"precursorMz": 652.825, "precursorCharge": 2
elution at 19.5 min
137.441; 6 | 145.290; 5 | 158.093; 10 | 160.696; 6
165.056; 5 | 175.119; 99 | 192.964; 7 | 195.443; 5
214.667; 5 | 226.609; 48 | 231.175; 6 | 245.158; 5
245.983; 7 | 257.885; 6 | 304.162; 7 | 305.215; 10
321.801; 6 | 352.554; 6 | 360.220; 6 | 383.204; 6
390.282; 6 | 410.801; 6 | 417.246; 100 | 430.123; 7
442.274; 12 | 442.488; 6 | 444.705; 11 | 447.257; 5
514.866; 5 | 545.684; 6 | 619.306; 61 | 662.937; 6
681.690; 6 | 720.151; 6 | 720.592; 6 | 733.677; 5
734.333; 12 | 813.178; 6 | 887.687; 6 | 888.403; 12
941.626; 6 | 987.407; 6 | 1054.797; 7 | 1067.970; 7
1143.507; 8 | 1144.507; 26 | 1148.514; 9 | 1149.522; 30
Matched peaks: 158.093 y1-NH3, 175.119 y1, 304.162 y2, 305.215 tag ion, 417.246 y3, 442.274 b1, 444.705 b5++, 619.306 y5, 734.333 y6, 888.403 b5
Proposed peptide: (tmtpro)-HEDSDLER (confident)
Share of listed intensity explained: 52%
Species: Rattus norvegicus
Observed mass: 1303.635 Da

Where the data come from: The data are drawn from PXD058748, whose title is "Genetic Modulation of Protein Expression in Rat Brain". Sample species: Rattus norvegicus. Recorded for this sample: material: whole brain. The digest was prepared with trypsin. The spectra come from Orbitrap Fusion, and fragmentation was by HCD.